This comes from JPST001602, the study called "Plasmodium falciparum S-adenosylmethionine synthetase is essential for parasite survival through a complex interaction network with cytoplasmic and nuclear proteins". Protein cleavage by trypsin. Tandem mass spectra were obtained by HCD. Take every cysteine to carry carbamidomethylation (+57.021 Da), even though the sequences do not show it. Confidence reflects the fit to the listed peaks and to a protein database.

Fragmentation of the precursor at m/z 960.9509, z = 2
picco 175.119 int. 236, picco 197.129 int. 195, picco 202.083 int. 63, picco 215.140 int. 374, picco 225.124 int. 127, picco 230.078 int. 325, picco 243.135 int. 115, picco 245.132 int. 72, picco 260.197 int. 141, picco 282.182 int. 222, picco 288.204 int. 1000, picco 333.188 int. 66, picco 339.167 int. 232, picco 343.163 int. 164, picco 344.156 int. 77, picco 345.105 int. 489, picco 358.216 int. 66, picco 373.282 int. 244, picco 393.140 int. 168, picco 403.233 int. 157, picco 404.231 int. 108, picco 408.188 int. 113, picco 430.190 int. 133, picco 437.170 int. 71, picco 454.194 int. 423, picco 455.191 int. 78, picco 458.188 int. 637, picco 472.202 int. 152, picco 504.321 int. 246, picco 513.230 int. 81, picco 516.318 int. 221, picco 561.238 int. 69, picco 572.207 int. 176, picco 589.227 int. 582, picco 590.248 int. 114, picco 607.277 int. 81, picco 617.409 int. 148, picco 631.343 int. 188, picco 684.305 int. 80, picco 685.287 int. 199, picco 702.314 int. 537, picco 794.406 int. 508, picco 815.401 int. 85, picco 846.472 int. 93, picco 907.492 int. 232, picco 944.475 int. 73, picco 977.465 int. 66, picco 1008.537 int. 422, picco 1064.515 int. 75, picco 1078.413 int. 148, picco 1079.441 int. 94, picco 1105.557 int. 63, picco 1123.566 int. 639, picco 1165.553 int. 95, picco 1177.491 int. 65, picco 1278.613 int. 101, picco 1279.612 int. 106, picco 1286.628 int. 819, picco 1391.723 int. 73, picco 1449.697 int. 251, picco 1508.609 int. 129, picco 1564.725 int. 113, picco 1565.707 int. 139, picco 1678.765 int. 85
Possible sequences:
  ELNDYYDTIYDIDIR, 0.99
PTMs: none | Formula: C86H125N19O31 | Calculated mass: 1919.8789 Da | Mass error: +4.3 ppm | Bond coverage: 13 of 14 | Observed mass: 1919.887 Da
Fragment annotation: {"y2": 288.204, "y10": 1286.628, "y9": 1123.566, "y6": 794.406, "b4-18": 454.194, "y8": 1008.537, "a2": 215.140, "int ND": 230.078, "y11": 1449.697, "y1": 175.119, "b3-18": 339.167, "y7": 907.492, "y4": 516.318, "y5": 631.343, "int NDY": 393.140, "int LND": 343.163, "y3": 403.233, "b4": 472.202, "b2-18": 225.124, "b2": 243.135, "y12": 1564.725, "y13": 1678.765, "int ND-28": 202.083, "y9-18": 1105.557}